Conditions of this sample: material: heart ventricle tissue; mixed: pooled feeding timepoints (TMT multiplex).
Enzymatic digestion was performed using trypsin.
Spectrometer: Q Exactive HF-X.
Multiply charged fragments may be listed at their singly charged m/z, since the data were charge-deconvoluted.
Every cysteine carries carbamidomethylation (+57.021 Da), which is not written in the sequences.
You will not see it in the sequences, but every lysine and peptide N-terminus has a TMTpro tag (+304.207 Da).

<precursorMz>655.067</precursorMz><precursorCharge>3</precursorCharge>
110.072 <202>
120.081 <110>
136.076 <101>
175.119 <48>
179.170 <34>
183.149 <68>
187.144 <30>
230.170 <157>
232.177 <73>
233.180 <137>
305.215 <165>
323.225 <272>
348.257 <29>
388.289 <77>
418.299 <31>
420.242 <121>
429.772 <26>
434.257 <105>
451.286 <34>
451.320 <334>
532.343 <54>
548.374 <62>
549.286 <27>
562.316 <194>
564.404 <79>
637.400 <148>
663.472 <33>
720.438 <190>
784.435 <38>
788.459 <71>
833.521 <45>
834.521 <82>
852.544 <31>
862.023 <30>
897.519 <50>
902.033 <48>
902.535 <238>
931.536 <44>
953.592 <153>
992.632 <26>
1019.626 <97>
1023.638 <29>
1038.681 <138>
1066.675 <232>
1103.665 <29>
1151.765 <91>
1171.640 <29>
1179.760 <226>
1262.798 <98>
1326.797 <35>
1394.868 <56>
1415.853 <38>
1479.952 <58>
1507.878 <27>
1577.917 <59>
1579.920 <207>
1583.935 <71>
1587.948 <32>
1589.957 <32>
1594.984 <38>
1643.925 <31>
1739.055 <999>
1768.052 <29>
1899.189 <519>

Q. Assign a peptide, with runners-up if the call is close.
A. DKTIIM(ox)WK
Reliability: high, 99%

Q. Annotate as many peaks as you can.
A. cleaved tag = 305.215, b1 = 420.242, y1 = 451.320, y2 = 637.400, y3-64 = 720.438, y3 = 784.435, y4-64 = 833.521, b2 = 852.544, y4 = 897.519, b3 = 953.592, a4 = 1038.681, b4 = 1066.675, a5 = 1151.765, b5 = 1179.760, b6-64 = 1262.798, b6 = 1326.797, y7-64 = 1479.952

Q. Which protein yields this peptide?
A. Small ribosomal subunit protein RACK1 (RACK1, A0A9F2QZC1), residues 37 to 44.

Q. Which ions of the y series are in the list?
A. y1, y2, y3 and y4.